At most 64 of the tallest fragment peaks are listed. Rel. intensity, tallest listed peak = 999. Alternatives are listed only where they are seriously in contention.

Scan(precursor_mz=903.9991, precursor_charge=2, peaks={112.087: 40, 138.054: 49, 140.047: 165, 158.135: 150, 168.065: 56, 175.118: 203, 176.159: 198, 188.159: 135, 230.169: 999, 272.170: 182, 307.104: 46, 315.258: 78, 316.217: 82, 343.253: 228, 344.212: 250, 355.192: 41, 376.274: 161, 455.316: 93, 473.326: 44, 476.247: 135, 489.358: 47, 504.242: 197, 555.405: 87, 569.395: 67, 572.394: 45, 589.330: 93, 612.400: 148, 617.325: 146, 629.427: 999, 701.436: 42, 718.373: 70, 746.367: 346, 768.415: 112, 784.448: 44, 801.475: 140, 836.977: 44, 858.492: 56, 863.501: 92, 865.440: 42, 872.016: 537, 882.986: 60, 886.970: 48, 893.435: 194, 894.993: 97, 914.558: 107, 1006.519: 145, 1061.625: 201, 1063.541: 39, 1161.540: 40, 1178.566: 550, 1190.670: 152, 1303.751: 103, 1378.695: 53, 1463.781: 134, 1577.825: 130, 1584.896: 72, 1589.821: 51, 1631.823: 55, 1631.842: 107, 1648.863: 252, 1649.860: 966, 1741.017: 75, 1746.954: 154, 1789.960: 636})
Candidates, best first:
1) (tmt)-NC(cam)LEFLGDK(tmt)PR	0.99
Modified residues: a TMT 6/10/11-plex tag on the N-terminus, carbamidomethylation on C2 and a TMT 6/10/11-plex tag on K9; Molecular formula: C74[13C]8H133N19[15N]2O22S; Share of listed intensity explained: 55%; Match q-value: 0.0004; From protein: Protein kinase domain-containing protein (NEMVEDRAFT_v1g205307, A7S1E1); Taxon: Nematostella vectensis; Precursor neutral mass: 1805.984 Da
Matched peaks: 175.118 (y1) | 272.170 (y2) | 629.427 (y3) | 801.475 (y5) | 914.558 (y6) | 1061.625 (y7) | 1190.670 (y8) | 1303.751 (y9) | 1463.781 (y10) | 344.212 (b1) | 504.242 (b2) | 617.325 (b3) | 746.367 (b4) | 893.435 (b5) | 1006.519 (b6) | 1063.541 (b7) | 1178.566 (b8) | 768.415 (b9++) | 612.400 (y3-NH3) | 784.448 (y5-NH3) | 1161.540 (b8-NH3) | 316.217 (a1) | 476.247 (a2) | 589.330 (a3) | 718.373 (a4) | 865.440 (a5) | 894.993 (precursor-H2O++) | 455.316 (int K(tmt)P) | 112.087 (imm. R-NH3) | 230.169 (whole tag)

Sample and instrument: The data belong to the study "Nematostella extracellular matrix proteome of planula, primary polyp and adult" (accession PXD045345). Sample organism: Nematostella vectensis. Experimental condition: material: decellularized mesoglea (extracellular matrix). Enzyme used for proteolysis: trypsin. Instrument for these spectra: Q Exactive.